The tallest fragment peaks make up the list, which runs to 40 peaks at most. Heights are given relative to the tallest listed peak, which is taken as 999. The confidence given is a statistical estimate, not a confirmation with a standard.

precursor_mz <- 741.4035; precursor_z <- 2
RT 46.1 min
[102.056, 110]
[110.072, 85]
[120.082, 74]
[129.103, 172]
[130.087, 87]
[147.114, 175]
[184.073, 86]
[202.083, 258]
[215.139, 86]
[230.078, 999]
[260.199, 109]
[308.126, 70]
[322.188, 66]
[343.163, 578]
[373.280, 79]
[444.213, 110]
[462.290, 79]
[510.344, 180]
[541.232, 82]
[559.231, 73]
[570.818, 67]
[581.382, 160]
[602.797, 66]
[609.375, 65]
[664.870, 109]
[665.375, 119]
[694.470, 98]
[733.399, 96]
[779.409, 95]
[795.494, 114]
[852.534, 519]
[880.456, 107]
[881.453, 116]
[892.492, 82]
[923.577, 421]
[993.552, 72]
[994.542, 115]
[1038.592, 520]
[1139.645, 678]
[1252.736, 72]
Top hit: NDLTDAGTLAHLLK
Match confidence: 99%
PTMs: none
Precursor mass error: +2.6 ppm
Bond coverage: 11 of 13
Precursor neutral mass: 1480.792 Da
Peptide ends: one end was not made by the enzyme
Residues whose order the peaks leave open: N1-D2, G7-T8
Fragment ions:
* 110.07 = imm. H
* 129.10 = y1-H2O
* 130.09 = y1-NH3
* 147.11 = y1
* 202.08 = a2
* 215.14 = internal LT
* 230.08 = b2
* 260.20 = y2
* 322.19 = internal LAH
* 343.16 = b3
* 373.28 = y3
* 444.21 = b4
* 462.29 = y9(2+)
* 510.34 = y4
* 541.23 = b5-H2O
* 559.23 = b5
* 581.38 = y5
* 602.80 = b12-H2O(2+)
* 694.47 = y6
* 852.53 = y8
* 923.58 = y9
* 1038.59 = y10
* 1139.65 = y11
* 1252.74 = y12

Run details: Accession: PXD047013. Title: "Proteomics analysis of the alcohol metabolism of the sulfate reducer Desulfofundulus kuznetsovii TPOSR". Species sampled: Desulfofundulus sp. TPOSR. Conditions of this sample: strain: TPOSR (DSM 110707); genome: GCF_011393055.1; material: cells; treatment: lactate (20 mM) as electron donor; time: mid-exponential phase. The enzyme used for digestion was trypsin. Recorded with HCD fragmentation (instrument: Orbitrap Exploris 480).